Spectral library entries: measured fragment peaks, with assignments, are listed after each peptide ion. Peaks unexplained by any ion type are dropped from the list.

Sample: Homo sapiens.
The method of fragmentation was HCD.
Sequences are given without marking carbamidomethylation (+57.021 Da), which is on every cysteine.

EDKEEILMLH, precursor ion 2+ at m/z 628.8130
110.072	59	Imm-H
156.077	100	y1
227.175	3	int IL
243.133	4	int EI
244.129	2	int DK
245.132	4	int LM
251.151	7	y2-H2O
259.093	4	int EE
269.161	26	y2
355.163	6	b3-H2O
356.218	6	int EIL
358.215	5	int ILM
372.177	6	int EEI
373.174	3	b3
400.200	9	y3
484.204	16	b4-H2O
485.262	3	int EEIL
487.258	4	int EILM
513.288	10	y4
613.252	7	b5-H2O
626.373	7	y5
726.329	7	b6-H2O
737.399	2	y6-H2O
755.408	6	y6
839.418	4	b7-H2O
866.452	2	y7-H2O
884.455	7	y7
ID confidence: firm, 99%

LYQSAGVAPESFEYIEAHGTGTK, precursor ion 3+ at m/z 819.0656
101.072	34	Imm-Q
102.056	5	Imm-E
110.072	16	Imm-H
120.081	23	Imm-F
129.103	19	y1-H2O
136.076	100	Imm-Y
157.098	8	int GV
169.098	7	int AP
198.088	10	int QS-H2O
199.108	12	int PE-CO
216.099	21	int QS
227.103	21	int PE
228.135	13	int AGV
249.160	52	a2
269.124	6	int QSA-H2O
277.155	24	b2
287.135	6	int QSA
287.172	9	y3-H2O
292.129	17	int YQ
314.135	11	int PES
315.167	9	int SAGV
405.217	9	b3
406.227	5	y4
463.251	24	y5
590.244	10	int PESFE
600.311	21	y6
671.348	24	y7
720.346	7	y13(2+)
753.310	7	int PESFEY
800.387	31	y8
824.382	8	y15-H2O(2+)
833.392	53	y15(2+)
833.893	66	y15(2+) isotope
859.897	6	y16-H2O(2+)
868.910	37	y16(2+)
913.472	24	y9
946.950	10	y18(2+)
1076.543	26	y10
1081.497	6	y21-NH3(2+)
1205.576	20	y11
1352.654	8	y12
1353.655	10	y12 isotope
1439.680	14	y13
1665.773	29	y15
ID confidence: firm, 99%

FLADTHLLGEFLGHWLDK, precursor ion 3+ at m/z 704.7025
110.072	18	Imm-H
120.081	100	Imm-F
129.102	10	y1-H2O
130.086	9	y1-NH3
147.113	9	y1
159.091	7	Imm-W
167.093	2	int GH-CO
195.087	7	int GH
223.156	2	int HL-CO
233.165	68	a2
239.113	9	int TH
251.150	7	int HL
261.159	17	b2
262.139	10	y2
324.145	4	int HW
349.688	2	y5(2+)
352.197	8	int THL
354.140	5	int DTH
375.223	6	y3
381.166	6	int GHW
425.178	13	int ADTH
494.248	4	int LGHW
561.303	14	y4
685.333	5	b6
698.364	5	y5
755.385	22	y6
782.912	3	y13(2+)
783.415	5	y13(2+) isotope
798.412	5	b7
833.439	7	y14(2+)
868.469	9	y7
911.496	2	b8
926.473	17	y16(2+)
983.005	5	y17(2+)
1015.547	8	y8
1097.559	11	b10
1201.601	21	y10
1244.628	2	b11
1314.683	18	y11
1427.770	11	y12
ID confidence: firm, 99%